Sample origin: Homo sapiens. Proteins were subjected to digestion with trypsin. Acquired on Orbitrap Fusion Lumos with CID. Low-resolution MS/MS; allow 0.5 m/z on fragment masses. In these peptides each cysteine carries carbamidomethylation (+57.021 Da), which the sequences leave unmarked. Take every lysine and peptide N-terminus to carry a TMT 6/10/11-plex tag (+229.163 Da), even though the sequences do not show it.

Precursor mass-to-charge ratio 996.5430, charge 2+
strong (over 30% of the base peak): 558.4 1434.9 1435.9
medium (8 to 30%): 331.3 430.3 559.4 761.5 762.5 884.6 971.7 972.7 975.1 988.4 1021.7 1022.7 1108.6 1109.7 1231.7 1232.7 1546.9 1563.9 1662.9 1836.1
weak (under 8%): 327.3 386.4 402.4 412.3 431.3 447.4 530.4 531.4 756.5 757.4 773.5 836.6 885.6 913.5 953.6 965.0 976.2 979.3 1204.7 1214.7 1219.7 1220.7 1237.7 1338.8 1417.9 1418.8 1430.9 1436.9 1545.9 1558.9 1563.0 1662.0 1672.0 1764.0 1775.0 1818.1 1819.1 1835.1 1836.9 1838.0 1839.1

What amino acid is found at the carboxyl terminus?
Arginine, R.

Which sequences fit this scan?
{"TVQPTQSPYPTQLFR": "secure, 99%"}

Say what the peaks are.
[(331.3, "b_1"), (402.4, "a_2"), (412.3, "b_2-H2O"), (430.3, "b_2"), (431.3, "b_2 13C"), (530.4, "a_3"), (558.4, "b_3"), (559.4, "b_3 13C"), (756.5, "b_5"), (761.5, "y_6"), (884.6, "b_6"), (953.6, "b_7-H2O"), (971.7, "b_7"), (988.4, "precursor-NH3++"), (1021.7, "y_8"), (1108.6, "y_9"), (1214.7, "b_9-NH3"), (1219.7, "y_10-NH3"), (1231.7, "b_9"), (1417.9, "y_12-NH3"), (1418.8, "y_12-NH3 13C"), (1434.9, "y_12"), (1545.9, "y_13-NH3"), (1563.0, "y_13"), (1662.0, "y_14"), (1818.1, "b_14")]

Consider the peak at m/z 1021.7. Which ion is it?
m/z: 1021.7 | Ion: y_8 | Description: the last 8 residues (PYPTQLFR), charge 1+